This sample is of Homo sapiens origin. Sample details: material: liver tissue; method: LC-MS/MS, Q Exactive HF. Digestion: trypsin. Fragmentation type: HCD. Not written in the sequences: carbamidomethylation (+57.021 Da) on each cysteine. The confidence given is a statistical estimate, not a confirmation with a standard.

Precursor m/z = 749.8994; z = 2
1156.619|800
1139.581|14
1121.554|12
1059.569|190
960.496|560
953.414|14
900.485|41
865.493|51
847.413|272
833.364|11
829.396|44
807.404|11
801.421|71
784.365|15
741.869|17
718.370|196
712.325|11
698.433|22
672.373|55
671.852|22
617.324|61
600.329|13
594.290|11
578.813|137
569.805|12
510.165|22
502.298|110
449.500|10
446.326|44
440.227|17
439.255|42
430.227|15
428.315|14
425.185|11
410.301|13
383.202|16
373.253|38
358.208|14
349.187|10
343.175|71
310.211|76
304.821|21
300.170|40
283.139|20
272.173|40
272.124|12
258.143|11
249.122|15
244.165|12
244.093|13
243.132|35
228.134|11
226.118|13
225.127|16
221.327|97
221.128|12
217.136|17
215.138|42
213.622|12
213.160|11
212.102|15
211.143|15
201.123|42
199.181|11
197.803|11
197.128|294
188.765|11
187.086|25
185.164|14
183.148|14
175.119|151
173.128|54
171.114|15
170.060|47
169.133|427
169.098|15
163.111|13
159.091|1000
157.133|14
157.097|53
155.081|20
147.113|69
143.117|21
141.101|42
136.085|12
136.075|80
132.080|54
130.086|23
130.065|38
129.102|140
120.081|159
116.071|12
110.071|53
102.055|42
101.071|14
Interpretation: (carb)-LWPVLETDEVVR
How sure: very strong
PTMs: carbamylation on the N-terminus
Formula: C68H107N17O21
Calculated monoisotopic mass: 1497.7827 Da
Mass error: +1.0 ppm
Matched intensity: 73%
From protein: 17-beta-hydroxysteroid dehydrogenase 13 (HSD17B13, Q7Z5P4)
Location: 233-244
Protein's organism: Homo sapiens
Fragment assignments: imm E = 102.055 | a1 = 129.102 | b1 = 157.097 | imm W = 159.091 | internal PV-CO = 169.133 | y1 = 175.119 | internal VL-CO = 185.164 | internal PV = 197.128 | internal VL = 213.160 | internal LE-CO = 215.138 | internal LE = 243.132 | internal PVL = 310.211 | b2 = 343.175 | y3 = 373.253 | internal PVLE = 439.255 | b3 = 440.227 | y4 = 502.298 | y10-H2O++ = 569.805 | y10++ = 578.813 | y5 = 617.324 | y11++ = 671.852 | y6 = 718.370 | y7-H2O = 829.396 | y7 = 847.413 | y8 = 960.496 | y9 = 1059.569 | y10 = 1156.619